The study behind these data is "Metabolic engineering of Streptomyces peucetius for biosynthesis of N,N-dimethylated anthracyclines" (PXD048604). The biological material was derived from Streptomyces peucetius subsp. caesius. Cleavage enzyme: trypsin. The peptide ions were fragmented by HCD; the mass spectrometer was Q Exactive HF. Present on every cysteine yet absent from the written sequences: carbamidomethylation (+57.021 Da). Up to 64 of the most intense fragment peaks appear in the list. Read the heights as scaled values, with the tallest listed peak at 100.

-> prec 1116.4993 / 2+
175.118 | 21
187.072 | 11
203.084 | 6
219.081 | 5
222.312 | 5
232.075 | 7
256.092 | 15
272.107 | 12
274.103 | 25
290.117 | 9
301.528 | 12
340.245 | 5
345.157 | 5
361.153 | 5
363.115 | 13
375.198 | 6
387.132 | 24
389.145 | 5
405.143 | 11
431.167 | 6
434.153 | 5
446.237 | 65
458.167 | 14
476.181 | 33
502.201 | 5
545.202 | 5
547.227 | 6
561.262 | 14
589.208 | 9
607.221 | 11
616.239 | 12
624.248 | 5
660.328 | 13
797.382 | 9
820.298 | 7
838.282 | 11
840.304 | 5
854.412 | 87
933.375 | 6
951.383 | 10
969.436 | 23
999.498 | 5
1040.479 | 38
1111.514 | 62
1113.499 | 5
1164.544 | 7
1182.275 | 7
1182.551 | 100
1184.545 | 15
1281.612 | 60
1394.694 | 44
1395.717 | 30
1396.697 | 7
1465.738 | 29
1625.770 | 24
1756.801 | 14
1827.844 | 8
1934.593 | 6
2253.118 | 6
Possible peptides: {"DASMAMCALVAAADGHVDAAER": "very high"}
Calculated mass: 2230.9769 Da; Mass error: +3.2 ppm; Bonds covered: 19 of 21; From protein: TerB family tellurite resistance protein (OGH68_34355, A0ABY6IIB9); Residues: 69-90; Measured neutral mass: 2230.984 Da; Order not fixed by the main ion series: D1-A2, A20-E21
Marked peaks:
y1 175.118
b2 187.072
int MA 203.084
int SM 219.081
int CA 232.075
b3-H2O 256.092
int ASM-H2O 272.107
b3 274.103
int ASM 290.117
int CAL 345.157
int ASMA 361.153
int AMC 363.115
y3 375.198
b4-H2O 387.132
b4 405.143
int AMCA 434.153
y4 446.237
b5-H2O 458.167
b5 476.181
y5 561.262
b6-H2O 589.208
b6 607.221
y6 660.328
y7 797.382
b8 838.282
y8 854.412
b9 951.383
y9 969.436
y10 1040.479
y11 1111.514
y12-H2O 1164.544
y12 1182.551
y13 1281.612
y14 1394.694
y15 1465.738
y16 1625.770
y17 1756.801
y18 1827.844